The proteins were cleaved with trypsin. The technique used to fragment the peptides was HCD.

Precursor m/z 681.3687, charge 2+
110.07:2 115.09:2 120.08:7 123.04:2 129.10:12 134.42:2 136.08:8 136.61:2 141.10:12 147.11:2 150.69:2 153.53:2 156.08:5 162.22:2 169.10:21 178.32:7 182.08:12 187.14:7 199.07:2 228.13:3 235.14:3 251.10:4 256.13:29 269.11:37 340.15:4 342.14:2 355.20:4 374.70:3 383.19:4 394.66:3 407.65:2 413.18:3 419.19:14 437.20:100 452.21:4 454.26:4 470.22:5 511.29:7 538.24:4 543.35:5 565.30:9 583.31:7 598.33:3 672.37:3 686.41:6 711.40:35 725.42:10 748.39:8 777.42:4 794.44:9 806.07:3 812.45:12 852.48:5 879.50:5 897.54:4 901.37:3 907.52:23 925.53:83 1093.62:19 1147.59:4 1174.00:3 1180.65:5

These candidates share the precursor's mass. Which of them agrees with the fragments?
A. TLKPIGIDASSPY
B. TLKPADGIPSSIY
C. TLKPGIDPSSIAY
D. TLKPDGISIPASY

Result: D, TLKPDGISIPASY.

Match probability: 99%
Interpreted peaks: y4+ 437.20, b9+ 925.53, y2+ 269.11, internal-PAS 256.13, b9-H2O+ 907.52, internal-PA 169.10, b11+ 1093.62, y4-H2O+ 419.19, b8+ 812.45, y1+ 182.08, internal-PA-CO 141.10, b7+ 725.42, b8-H2O+ 794.44, y11-H2O++ 565.30, imm Y 136.08, a2+ 187.14, internal-PDGISI 583.31, b12+ 1180.65, internal-PDGIS 470.22, a9+ 897.54, y2-H2O+ 251.10, b9-H2O++ 454.26, y11+ 1147.59, y3+ 340.15, internal-PDGI 383.19